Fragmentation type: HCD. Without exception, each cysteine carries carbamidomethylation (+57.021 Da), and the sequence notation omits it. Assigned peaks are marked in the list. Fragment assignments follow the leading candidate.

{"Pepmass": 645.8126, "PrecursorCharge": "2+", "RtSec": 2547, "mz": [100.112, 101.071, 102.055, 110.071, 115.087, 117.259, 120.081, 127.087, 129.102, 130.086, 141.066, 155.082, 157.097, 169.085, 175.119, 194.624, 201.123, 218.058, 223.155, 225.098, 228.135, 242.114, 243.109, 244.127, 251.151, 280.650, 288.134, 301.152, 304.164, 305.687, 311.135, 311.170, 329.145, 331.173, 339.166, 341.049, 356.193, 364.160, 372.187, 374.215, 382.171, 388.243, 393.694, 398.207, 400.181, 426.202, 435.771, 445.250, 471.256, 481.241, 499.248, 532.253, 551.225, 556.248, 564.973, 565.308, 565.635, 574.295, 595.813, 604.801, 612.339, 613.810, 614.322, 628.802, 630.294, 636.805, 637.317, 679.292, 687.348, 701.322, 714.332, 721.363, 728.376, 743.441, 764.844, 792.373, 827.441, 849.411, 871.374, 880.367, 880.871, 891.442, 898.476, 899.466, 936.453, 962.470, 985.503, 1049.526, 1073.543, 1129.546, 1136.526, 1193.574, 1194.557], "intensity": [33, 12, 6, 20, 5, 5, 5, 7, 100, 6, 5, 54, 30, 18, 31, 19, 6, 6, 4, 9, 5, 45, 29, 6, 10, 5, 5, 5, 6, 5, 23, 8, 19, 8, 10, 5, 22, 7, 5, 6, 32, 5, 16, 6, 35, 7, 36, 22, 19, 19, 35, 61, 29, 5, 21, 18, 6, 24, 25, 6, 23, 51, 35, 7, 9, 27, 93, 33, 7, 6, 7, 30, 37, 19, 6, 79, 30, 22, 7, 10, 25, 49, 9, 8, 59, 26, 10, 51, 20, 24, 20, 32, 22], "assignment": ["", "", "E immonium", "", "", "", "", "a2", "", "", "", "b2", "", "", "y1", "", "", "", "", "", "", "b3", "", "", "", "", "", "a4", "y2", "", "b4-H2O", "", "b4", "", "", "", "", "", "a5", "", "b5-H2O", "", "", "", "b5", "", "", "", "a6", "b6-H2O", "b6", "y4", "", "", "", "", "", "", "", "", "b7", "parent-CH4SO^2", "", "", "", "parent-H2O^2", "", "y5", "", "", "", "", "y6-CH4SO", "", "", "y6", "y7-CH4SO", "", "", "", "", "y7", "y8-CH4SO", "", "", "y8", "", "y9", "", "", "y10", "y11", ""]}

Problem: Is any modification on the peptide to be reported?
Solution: Yes (oxidation on M8).

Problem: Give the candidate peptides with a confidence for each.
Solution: {"PGSSAVLM(ox)PMER": "98%"}

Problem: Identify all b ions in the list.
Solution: b2, b3, b4, b5, b6 and b7.

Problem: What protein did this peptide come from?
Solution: Cyclic AMP-responsive element-binding protein 5 (CREB5, Q02930), residues 189 to 200.

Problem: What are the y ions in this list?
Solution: y1, y2, y4, y5, y6, y7, y8, y9, y10 and y11.

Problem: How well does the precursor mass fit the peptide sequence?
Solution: Calc. m/z 645.8127, error -0.1 ppm.